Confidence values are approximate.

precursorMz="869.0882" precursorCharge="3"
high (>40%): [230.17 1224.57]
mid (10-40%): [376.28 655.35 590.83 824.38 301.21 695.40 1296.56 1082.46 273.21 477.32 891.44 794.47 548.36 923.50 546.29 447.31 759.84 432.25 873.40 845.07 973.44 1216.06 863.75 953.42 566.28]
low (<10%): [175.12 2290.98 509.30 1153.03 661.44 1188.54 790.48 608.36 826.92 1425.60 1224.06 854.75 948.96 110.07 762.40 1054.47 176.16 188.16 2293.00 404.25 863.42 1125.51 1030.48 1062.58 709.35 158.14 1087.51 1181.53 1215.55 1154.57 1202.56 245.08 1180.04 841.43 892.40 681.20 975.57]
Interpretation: [TMT6plex]-AMNYDEEVDETREVSMTK[TMT6plex]
Probability correct: 0.99
Modifications: a TMT 6/10/11-plex tag on the N-terminus and a TMT 6/10/11-plex tag on K18
Formula: C103[13C]8H179N25[15N]2O40S2
Monoisotopic mass: 2604.2453 Da
Mass error: -1.0 ppm
Matched intensity: 65%
Cleavages seen: 16 of 17
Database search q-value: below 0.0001
Organism: Equus caballus
Neutral mass: 2604.243 Da
Peak assignments: y1 at 376.28; y2 at 477.32; y3 at 608.36; y4 at 695.40; y5 at 794.47; y6 at 923.50; y8²⁺ at 590.83; y9²⁺ at 655.35; y11²⁺ at 762.40; y12²⁺ at 826.92; y13²⁺ at 891.44; y14²⁺ at 948.96; y15²⁺ at 1030.48; y16²⁺ at 1087.51; y17²⁺ at 1153.03; b1 at 301.21; b2 at 432.25; b3 at 546.29; b4 at 709.35; b5 at 824.38; b6 at 953.42; b7 at 1082.46; b8 at 1181.53; b9 at 1296.56; b10 at 1425.60; y7-NH3 at 1062.58; a1 at 273.21; a2 at 404.25; a7 at 1054.47; p-NH3³⁺ at 863.42; internal DE at 245.08; whole tag at 230.17; p-NH3³⁺ M+1 at 863.75

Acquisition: The sample under study is from Equus caballus. Sample conditions: strain: Warmblood; material: gluteus medius muscle; mixed groups: myofibrillar myopathy and control horses in one TMT10 set; extract: RIPA buffer protein extract, tryptic peptides. The digest was prepared with trypsin. For these measurements the instrument was Q Exactive HF.